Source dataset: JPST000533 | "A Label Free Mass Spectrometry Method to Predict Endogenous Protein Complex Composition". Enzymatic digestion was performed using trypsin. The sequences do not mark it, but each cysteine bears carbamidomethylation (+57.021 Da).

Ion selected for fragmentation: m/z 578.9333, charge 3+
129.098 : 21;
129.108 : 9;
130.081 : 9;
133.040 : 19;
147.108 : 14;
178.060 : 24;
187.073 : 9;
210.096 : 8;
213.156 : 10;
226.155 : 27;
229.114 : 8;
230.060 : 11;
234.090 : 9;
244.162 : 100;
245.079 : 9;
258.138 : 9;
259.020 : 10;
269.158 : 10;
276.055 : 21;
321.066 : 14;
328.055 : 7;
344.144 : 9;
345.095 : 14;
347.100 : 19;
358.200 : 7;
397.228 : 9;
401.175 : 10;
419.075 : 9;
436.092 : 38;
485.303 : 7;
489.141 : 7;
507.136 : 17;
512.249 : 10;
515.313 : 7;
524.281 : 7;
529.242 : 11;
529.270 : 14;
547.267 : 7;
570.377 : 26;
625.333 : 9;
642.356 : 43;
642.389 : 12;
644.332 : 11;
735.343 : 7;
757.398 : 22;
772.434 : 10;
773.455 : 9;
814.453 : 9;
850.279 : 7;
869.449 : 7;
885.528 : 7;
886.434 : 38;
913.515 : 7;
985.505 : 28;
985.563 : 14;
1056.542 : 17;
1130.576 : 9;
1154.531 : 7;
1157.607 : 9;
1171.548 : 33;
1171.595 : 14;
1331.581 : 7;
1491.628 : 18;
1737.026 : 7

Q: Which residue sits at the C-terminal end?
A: Lysine, written K.

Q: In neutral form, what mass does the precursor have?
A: The m/z less the proton mass (1.00728), all multiplied by 3, is 1733.778 Da.

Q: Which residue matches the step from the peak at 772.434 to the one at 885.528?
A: The match is leucine or isoleucine (L/I): gap 113.094, residue mass 113.084.

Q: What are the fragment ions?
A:
ion	m/z
y2	244.162
b3	436.092
y2-H2O	226.155
b12	1491.628
b4	507.136
b2	321.066
y5	644.332
y6	772.434
internal-VED	344.144
b7	850.279
y7	885.528

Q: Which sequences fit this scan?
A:
1. CCDAVEDIKERDPK 99%

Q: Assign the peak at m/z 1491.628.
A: The peak at m/z 1491.628 belongs to b12, i.e. the first 12 residues (CCDAVEDIKERD), charge 1+.

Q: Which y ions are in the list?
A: y2, y5, y6 and y7.

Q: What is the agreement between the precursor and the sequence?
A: The calculated m/z equals 578.9310; accordingly, the error equals +3.9 ppm.

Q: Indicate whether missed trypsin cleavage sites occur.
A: Missed cleavages: 2; C-terminal to K9 and R11.